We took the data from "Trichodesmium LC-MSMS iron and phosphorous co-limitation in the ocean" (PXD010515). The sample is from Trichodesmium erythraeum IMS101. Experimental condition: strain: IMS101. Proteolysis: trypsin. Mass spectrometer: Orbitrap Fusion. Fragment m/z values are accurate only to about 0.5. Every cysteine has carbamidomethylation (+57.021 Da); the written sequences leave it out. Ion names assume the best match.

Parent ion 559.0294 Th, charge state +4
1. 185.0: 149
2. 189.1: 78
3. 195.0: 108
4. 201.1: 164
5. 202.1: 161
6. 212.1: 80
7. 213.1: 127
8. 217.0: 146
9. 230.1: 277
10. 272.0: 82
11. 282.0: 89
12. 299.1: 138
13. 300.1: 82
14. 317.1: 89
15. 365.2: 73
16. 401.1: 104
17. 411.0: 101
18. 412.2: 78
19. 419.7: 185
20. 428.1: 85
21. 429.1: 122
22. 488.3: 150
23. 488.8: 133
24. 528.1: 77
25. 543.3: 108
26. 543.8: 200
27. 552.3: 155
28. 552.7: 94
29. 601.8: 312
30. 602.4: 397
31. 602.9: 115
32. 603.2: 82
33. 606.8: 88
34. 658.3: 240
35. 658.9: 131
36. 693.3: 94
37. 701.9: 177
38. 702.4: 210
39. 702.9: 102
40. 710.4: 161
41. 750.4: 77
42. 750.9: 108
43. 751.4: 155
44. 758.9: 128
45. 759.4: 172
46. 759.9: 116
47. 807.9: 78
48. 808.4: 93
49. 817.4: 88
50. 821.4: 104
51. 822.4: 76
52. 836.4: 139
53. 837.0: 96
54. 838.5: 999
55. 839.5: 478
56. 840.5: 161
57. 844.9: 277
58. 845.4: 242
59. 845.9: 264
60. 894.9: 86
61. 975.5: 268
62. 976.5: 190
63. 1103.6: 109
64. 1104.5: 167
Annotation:
mz,ion
213.1,b(2)-NH3
230.1,b(2)
299.1,b(3)-H2O
317.1,b(3)
419.7,y(7)++
428.1,b(4)-H2O
429.1,b(4)-NH3
488.3,y(8)++
528.1,b(5)-NH3
552.3,y(9)++
601.8,y(10)++
658.9,y(11)++
702.4,y(12)++
759.4,y(13)++
821.4,y(7)-NH3
838.5,y(7)
839.5,y(7) iso1
844.9,y(15)++
975.5,y(8)
976.5,y(8) iso1
1103.6,y(9)
Ranked matches:
1. DNSEVGDNSLVQHPNRPLNK - 0.99
Modified residues: none; Elemental formula: C92H149N31O34; Precursor mass error: +0.1 ppm; Matched intensity: 46%; Bond coverage: 10 of 19; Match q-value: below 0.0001; Protein's organism: Trichodesmium erythraeum; Precursor neutral mass: 2232.088 Da; Residues whose order the peaks leave open: D1-N2, E4-V5, G6-D7, P14-K20